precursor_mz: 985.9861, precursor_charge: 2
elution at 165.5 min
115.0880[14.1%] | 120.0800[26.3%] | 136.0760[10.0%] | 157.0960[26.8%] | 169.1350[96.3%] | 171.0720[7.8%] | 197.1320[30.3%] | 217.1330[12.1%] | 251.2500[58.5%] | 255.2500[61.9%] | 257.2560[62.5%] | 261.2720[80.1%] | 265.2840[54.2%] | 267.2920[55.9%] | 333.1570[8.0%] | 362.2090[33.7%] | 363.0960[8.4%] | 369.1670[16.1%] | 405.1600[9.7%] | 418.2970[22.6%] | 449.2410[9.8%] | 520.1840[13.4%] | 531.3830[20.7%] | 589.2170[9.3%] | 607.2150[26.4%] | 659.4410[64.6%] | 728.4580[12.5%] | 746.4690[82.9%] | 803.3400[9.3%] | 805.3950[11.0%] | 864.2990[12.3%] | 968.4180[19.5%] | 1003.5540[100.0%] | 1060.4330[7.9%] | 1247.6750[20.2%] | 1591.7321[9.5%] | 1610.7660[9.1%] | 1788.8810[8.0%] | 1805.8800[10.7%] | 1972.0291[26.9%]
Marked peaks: 362.2090 y3; 449.2410 y4; 968.4180 y8; 418.2970 b1; 531.3830 b2; 659.4410 b3; 746.4690 b4; 1003.5540 b6; 1247.6750 b8; 1805.8800 b13; 728.4580 b4-H2O; 1788.8810 b13-NH3; 363.0960 int C(+57.02)DS; 405.1600 int C(+57.02)PF; 520.1840 int PFC(+57.02)D; 607.2150 int PFC(+57.02)DS; 120.0800 imm F
Call: (+304.21)-LLQSPC(+57.02)PFC(+57.02)DSPVF
Reliability: very strong
Chemical formula: C83[13C]7H136N18[15N]2O25S2
Error: -1.3 ppm
Intensity explained: 41%
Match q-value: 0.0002
Protein match: General transcription factor 3C polypeptide 4 (Gtf3c4, G3IFQ2)
Stretches of unproven order: P5-C6, P7-F8, C9-D10, P12-V13

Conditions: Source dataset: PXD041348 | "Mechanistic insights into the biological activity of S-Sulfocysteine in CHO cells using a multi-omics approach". Taxon: Cricetulus griseus. The peptides come from proteins digested with trypsin. Run on timsTOF Pro.